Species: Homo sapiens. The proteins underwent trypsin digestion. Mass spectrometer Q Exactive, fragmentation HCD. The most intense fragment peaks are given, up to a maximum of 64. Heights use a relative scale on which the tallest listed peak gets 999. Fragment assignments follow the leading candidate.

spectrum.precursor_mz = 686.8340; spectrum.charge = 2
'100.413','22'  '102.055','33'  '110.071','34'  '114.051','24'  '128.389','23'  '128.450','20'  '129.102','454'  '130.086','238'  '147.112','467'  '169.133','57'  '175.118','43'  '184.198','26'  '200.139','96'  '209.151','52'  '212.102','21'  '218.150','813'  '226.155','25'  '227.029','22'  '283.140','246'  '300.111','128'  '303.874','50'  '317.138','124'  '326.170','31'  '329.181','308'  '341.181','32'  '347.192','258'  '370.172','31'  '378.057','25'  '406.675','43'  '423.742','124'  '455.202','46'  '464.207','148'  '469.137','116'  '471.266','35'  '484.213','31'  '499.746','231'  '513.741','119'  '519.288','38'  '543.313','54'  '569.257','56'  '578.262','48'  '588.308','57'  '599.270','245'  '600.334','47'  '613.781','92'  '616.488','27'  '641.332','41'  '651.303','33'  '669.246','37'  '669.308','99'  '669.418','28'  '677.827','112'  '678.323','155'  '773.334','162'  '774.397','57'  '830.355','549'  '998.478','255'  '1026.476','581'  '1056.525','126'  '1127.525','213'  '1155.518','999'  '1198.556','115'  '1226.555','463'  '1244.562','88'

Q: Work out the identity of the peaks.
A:
1155.518,b(11)+
218.150,y(2)+
1026.476,b(10)+
830.355,b(8)+
147.112,y(1)+
1226.555,b(12)+
129.102,y(1)-H2O+
329.181,y(3)-H2O+
347.192,y(3)+
998.478,a(10)+
283.140,GPQ internal
599.270,b(5)+
130.086,y(1)-NH3+
1127.525,a(11)+
773.334,b(7)+
678.323,precursor-NH3++
464.207,b(9)++
300.111,b(2)-NH3+
1056.525,y(11)+
317.138,b(2)+
513.741,b(10)++
1198.556,a(12)+
677.827,precursor-H2O++
200.139,y(2)-H2O+
613.781,b(12)++
774.397,y(8)+
569.257,b(11)-H2O++
543.313,y(5)+
578.262,b(11)++
600.334,y(6)+
455.202,b(9)-H2O++
406.675,b(8)-H2O++
102.055,Imm-E
341.181,SGPV internal
326.170,PVE internal
370.172,GPQS internal

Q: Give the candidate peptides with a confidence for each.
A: C(cam)RGPQSSGPVEAK
Estimated confidence: 0.99
Runners-up: none found